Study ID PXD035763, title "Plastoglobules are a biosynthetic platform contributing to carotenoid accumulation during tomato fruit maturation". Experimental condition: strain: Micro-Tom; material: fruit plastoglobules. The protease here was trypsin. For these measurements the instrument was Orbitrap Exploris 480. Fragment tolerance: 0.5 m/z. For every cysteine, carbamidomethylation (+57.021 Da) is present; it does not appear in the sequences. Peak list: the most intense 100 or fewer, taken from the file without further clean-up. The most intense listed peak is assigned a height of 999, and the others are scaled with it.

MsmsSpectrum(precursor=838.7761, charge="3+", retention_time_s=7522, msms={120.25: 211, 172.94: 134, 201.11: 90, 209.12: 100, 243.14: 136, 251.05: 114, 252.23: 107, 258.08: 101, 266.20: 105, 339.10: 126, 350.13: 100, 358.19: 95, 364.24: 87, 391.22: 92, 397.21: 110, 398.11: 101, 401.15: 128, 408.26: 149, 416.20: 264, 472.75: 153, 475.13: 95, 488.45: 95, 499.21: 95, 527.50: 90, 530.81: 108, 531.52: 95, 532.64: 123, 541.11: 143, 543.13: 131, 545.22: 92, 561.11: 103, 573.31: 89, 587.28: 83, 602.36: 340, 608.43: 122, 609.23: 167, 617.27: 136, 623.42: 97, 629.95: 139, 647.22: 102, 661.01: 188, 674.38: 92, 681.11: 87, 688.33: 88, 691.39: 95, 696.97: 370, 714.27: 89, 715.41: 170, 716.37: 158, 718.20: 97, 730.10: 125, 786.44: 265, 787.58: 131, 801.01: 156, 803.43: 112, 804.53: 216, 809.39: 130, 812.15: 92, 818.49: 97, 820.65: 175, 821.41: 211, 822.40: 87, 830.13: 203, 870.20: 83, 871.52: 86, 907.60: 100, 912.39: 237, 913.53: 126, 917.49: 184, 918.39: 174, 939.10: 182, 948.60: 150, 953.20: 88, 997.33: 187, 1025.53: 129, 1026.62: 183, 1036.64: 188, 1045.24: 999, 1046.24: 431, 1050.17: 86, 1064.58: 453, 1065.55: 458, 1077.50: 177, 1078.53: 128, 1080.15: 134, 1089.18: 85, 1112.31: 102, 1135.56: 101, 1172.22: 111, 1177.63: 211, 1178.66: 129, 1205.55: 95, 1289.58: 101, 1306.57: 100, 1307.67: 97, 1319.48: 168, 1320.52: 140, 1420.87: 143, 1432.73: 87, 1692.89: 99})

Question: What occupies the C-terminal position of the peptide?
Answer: R, arginine.

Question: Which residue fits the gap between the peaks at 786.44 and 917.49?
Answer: Spacing 131.05 -> methionine (M), residue mass 131.04.

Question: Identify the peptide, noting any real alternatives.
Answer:
#1 QPLSPPAMTGDLEIFMALADKIR 99%

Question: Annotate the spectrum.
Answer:
- y3, 416.20
- y4++, 266.20
- y5, 602.36
- y6, 715.41
- y6++, 358.19
- y7, 786.44
- y8, 917.49
- y9, 1064.58
- y10, 1177.63
- y15, 1692.89
- y16++, 912.39
- y19++, 1045.24
- y19+++, 696.97
- b3, 339.10
- b7, 691.39
- b20++, 1050.17
- b11-H2O, 1077.50
- b14-H2O, 1432.73
- y7 isotope, 787.58
- b11-H2O isotope, 1078.53
- y10 isotope, 1178.66